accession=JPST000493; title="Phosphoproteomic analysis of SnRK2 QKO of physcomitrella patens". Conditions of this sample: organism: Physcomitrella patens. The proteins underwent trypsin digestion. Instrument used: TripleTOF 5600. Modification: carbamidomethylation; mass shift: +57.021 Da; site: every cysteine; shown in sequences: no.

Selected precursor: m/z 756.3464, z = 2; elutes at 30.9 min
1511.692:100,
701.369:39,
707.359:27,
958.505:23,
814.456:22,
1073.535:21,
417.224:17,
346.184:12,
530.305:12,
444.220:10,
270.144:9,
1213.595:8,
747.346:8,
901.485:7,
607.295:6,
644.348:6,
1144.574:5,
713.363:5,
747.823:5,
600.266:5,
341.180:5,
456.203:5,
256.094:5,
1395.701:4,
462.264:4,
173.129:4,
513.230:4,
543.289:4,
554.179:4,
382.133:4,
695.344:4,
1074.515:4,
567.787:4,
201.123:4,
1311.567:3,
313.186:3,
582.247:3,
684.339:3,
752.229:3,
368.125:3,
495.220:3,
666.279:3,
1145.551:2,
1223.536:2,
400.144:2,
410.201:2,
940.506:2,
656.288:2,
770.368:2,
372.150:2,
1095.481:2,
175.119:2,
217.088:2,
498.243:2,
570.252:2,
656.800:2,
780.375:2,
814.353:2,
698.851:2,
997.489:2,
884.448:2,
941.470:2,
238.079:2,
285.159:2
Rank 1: SLS[+79.9663]ADGSLGNLAGNR 0.99
Formula: C57H99N20O26P; Monoisotopic mass: 1510.6777 Da; Precursor mass error: +0.4 ppm; Explained intensity: 82%; Bonds covered: 13 of 14; Measured neutral mass: 1510.678 Da; Order not shown by the fragments: S1-L2
Labelled peaks:
| m/z | ion |
|---|---|
| 175.119 | y1 |
| 346.184 | y3 |
| 417.224 | y4 |
| 530.305 | y5 |
| 644.348 | y6 |
| 701.369 | y7 |
| 814.456 | y8 |
| 901.485 | y9 |
| 958.505 | y10 |
| 1073.535 | y11 |
| 1144.574 | y12 |
| 1311.567 | y13 |
| 656.288 | y13²⁺ |
| 201.123 | b2 |
| 368.125 | b3 |
| 554.179 | b5 |
| 1095.481 | b11 |
| 1223.536 | b13 |
| 684.339 | y7-NH3 |
| 884.448 | y9-NH3 |
| 940.506 | y10-H2O |
| 941.470 | y10-NH3 |
| 1213.595 | y13-H3PO4 |
| 607.295 | y13-H3PO4²⁺ |
| 270.144 | b3-H3PO4 |
| 341.180 | b4-H3PO4 |
| 456.203 | b5-H3PO4 |
| 513.230 | b6-H3PO4 |
| 600.266 | b7-H3PO4 |
| 770.368 | b9-H3PO4 |
| 997.489 | b11-H3PO4 |
| 173.129 | a2 |
| 707.359 | p-H3PO4²⁺ |
| 747.346 | p-H2O²⁺ |
| 747.823 | p-NH3²⁺ |
| 1511.692 | p |